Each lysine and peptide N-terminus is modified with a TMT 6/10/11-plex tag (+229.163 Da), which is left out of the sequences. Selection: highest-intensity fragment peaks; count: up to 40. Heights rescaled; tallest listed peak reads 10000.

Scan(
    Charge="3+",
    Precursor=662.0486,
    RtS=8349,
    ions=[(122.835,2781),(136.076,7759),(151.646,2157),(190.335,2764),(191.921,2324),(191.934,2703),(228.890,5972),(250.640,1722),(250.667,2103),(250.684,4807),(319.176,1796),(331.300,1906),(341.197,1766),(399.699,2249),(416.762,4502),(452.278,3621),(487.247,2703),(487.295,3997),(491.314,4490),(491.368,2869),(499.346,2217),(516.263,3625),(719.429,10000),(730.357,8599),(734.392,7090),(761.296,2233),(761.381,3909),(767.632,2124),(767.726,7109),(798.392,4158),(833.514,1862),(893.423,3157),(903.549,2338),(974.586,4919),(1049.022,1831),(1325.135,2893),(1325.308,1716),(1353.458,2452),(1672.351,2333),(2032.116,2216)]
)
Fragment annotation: {"798.39": "y6", "399.70": "y6^2", "499.35": "b3 +GVL", "719.43": "b5 +YG", "903.55": "b7 +IA", "974.59": "b8 +A", "734.39": "y13-18^2", "136.08": "immonium Y"}
Suggested sequence: GVLYGIAAVLPHM(+15.99)IER
Conf.: good
PTMs: oxidation on M13; Molecular formula: C88[13C]4H151N22[15N]O23S; Calculated monoisotopic mass: 1983.1178 Da; Error: +3.1 ppm; Cleavages seen: 5 of 15; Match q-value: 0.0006; Observed mass: 1983.124 Da; Order not fixed by the main ion series: G1-L3, Y4-G5, I6-A7, V9-L10, P11-R16

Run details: This sample is of Lacticaseibacillus rhamnosus origin. Sample details: strain: BS-Pro-8 (KCTC 15876BP); material: bacterial vesicles (extracellular vesicles and cell-derived vesicles, pooled); method: TMT 6-plex, nano-LC C18, Orbitrap Exploris 480; tmt channels: extracellular vesicles and cell-derived vesicles. Proteolysis was carried out with trypsin. The fragments were produced by HCD.